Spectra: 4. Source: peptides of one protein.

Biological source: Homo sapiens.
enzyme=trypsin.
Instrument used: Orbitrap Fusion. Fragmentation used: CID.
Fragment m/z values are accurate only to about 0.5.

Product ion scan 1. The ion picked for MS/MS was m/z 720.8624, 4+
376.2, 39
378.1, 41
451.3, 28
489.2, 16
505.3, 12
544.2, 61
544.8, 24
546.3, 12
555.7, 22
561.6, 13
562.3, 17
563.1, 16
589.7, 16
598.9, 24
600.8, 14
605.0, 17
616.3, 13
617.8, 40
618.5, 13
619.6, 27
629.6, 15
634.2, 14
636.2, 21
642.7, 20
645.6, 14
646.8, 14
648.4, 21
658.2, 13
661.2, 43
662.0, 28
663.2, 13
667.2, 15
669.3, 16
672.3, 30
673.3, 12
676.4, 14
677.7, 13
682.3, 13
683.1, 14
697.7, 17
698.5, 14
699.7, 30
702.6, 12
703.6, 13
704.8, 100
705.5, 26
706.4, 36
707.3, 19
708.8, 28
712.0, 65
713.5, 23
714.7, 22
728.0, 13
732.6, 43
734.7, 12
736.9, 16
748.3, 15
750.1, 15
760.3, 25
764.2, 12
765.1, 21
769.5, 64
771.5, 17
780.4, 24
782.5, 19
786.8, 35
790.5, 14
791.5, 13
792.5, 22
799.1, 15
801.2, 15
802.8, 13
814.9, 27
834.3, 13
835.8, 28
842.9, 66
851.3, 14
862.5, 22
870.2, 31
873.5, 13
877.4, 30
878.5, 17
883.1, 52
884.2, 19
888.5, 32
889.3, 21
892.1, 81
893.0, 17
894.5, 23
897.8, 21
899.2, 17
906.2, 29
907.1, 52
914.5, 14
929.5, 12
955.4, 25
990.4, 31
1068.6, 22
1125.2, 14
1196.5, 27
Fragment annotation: 376.2: y1 | 505.3: y2 | 617.8: y7++ | 736.9: b14++ | 769.5: y10++ | 780.4: b15++ | 842.9: y11++ | 907.1: y13++ | 955.4: b9 | 990.4: b18++ | 1068.6: b10 | 1196.5: b12
Matches:
1) AQELQQTGVLGAFESSFWHMQEK[+229.1629]: 0.99

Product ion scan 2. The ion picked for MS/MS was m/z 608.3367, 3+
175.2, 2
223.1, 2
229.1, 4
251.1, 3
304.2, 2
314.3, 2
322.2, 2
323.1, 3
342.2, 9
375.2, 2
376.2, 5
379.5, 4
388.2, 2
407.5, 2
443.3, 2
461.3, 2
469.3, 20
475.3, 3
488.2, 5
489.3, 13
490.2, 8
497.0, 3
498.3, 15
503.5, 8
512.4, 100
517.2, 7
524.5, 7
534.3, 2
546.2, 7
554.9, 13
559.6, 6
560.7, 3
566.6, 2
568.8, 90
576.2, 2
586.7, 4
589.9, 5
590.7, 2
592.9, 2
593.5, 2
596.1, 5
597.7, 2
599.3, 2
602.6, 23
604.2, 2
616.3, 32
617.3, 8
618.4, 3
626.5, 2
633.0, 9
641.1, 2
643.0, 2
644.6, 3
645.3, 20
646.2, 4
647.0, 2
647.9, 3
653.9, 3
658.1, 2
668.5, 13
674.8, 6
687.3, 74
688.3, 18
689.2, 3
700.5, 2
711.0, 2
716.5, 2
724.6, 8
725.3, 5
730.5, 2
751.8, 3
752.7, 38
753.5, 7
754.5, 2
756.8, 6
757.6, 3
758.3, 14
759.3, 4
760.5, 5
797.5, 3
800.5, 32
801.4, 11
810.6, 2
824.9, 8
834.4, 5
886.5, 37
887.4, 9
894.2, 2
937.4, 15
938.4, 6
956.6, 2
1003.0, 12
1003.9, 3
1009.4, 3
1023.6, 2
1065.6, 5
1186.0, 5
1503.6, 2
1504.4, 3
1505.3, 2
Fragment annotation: 304.2: y2 | 375.2: y3 | 388.2: b2 | 469.3: y9++ | 488.2: y4 | 489.3: a3 | 512.4: b7++ | 517.2: b3 | 568.8: b8++ | 589.9: y11++ | 602.6: parent-H2O+++ | 616.3: y6 | 633.0: b10++ | 645.3: b4 | 646.2: b4 iso1 | 653.9: y12++ | 668.5: b11++ | 687.3: y7 | 688.3: y7 iso1 | 758.3: b5 | 759.3: b5 iso1 | 760.5: b13++ | 800.5: y8 | 801.4: y8 iso1 | 824.9: b14++ | 886.5: b6 | 887.4: b6 iso1 | 937.4: y9 | 938.4: y9 iso1 | 1023.6: b7 | 1065.6: y10
Matches:
1) [+229.1629]-SAEQIQHLAGAIAER: 0.99

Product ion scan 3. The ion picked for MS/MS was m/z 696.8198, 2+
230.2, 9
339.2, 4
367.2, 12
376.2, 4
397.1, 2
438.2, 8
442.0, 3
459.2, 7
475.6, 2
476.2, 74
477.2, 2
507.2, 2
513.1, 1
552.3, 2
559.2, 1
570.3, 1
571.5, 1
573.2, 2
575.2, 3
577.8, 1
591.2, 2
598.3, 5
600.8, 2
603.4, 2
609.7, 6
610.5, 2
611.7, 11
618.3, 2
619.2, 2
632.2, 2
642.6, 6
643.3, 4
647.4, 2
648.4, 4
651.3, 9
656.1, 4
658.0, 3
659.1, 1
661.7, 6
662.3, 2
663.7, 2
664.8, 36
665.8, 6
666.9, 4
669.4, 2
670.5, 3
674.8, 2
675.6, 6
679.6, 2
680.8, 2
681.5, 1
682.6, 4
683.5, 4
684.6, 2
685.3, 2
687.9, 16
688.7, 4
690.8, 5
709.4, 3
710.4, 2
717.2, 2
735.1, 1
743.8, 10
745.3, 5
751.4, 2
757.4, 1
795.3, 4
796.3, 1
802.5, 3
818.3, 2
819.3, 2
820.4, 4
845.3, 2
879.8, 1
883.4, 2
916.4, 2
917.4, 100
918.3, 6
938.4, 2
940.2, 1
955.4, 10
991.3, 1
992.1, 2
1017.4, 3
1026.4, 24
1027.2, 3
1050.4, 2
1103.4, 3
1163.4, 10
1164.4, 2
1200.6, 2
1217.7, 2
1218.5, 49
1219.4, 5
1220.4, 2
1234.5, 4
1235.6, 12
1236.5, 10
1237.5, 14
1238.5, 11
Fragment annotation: 339.2: a1 | 367.2: b1 | 438.2: b2 | 476.2: y3 | 477.2: y3 iso1 | 591.2: y4 | 598.3: b3 | 648.4: y5 | 687.9: parent-H2O++ | 745.3: b4 | 795.3: y6 | 796.3: y6 iso1 | 802.5: b5 | 917.4: b6 | 918.3: b6 iso1 | 938.4: y7-NH3 | 955.4: y7 | 1026.4: y8 | 1027.2: y8 iso1 | 1103.4: b7 | 1218.5: b8 | 1219.4: b8 iso1
Matches:
1) [+229.1629]-HAC[+57.0215]FGDWDR: 0.99

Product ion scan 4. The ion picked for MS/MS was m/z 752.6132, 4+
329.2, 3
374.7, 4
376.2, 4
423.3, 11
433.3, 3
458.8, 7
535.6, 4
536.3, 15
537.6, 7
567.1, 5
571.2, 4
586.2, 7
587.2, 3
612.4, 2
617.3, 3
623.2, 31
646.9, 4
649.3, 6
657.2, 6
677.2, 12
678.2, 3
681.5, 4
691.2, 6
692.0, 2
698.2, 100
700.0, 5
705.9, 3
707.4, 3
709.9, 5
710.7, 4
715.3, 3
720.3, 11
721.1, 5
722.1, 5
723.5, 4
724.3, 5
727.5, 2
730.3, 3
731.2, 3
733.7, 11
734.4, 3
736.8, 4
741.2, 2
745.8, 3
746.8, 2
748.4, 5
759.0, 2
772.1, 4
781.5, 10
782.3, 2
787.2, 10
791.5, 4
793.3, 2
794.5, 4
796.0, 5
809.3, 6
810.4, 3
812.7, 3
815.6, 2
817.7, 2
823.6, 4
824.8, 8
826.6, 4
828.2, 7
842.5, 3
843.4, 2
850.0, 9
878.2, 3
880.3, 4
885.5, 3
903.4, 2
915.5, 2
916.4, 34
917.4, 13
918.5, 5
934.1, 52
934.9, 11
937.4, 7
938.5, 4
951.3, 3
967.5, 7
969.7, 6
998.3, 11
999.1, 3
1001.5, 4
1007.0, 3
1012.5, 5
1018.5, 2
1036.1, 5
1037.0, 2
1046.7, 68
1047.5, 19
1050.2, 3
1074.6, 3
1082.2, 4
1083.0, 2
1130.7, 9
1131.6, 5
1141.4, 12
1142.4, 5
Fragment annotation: 376.2: y1 | 423.3: b6++ | 536.3: y2 | 623.2: y15+++ | 677.2: b4 | 678.2: b4 iso1 | 698.2: y18+++ | 720.3: a5 | 730.3: b5-H2O | 733.7: b21+++ | 781.5: y12++ | 787.2: b22+++ | 809.3: y4 | 810.4: y4 iso1 | 850.0: y13++ | 916.4: b7 | 917.4: b7 iso1 | 934.1: y15++ | 937.4: y6 | 938.5: y6 iso1 | 998.3: y17++ | 1046.7: y18++ | 1074.6: y7 | 1130.7: y20++ | 1141.4: b10 | 1142.4: b10 iso1
Matches:
1) [+229.1629]-ASEC[+57.0215]APAPGAPAHAEGMVHGAC[+57.0215]IC[+57.0215]K[+229.1629]: 0.99

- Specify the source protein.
  Laminin subunit beta-2 (LAMB2, P55268).